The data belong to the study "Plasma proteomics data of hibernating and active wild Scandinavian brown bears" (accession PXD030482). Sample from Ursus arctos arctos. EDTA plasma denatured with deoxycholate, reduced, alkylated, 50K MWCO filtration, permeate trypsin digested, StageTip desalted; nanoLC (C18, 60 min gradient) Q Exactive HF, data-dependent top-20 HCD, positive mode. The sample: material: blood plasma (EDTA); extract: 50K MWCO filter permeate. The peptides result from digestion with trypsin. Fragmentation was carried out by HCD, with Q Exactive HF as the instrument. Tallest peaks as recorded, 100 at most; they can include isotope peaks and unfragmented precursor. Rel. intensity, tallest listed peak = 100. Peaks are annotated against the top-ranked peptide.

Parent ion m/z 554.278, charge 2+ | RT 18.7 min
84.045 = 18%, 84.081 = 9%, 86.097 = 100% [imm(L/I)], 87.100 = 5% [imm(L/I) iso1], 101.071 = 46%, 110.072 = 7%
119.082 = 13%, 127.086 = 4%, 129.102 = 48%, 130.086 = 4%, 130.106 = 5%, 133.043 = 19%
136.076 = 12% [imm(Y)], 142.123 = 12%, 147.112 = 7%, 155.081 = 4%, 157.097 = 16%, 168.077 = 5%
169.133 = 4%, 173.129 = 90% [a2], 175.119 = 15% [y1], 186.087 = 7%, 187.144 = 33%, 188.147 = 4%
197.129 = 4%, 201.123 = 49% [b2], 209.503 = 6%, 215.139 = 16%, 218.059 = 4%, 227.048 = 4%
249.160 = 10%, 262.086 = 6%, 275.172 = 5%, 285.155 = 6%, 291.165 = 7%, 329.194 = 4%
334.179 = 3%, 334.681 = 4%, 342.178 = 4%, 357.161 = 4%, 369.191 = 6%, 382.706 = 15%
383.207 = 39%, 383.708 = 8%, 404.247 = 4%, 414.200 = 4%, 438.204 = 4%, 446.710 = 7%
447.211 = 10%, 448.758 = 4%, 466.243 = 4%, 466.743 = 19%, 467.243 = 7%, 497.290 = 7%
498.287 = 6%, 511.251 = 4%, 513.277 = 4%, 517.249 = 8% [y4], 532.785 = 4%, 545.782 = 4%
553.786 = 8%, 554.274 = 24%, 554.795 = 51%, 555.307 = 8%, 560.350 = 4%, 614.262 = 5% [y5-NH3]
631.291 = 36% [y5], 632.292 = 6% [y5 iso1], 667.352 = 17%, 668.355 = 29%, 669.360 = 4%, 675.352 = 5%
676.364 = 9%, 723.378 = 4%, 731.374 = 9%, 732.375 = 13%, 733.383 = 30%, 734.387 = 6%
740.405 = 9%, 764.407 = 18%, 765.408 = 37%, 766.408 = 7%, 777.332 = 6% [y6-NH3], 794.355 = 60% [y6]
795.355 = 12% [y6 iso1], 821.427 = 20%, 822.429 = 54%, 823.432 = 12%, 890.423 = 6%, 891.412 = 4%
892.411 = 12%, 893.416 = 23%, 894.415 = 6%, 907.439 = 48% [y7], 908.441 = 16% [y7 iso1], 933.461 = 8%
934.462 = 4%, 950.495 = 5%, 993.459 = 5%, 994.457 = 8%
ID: TVIYNNNNR 90%
Modified residues: none; Chemical formula: C46H74N16O16; Monoisotopic mass: 1106.5469 Da; Bonds covered: 5 of 8; Stretches of unproven order: T1-V2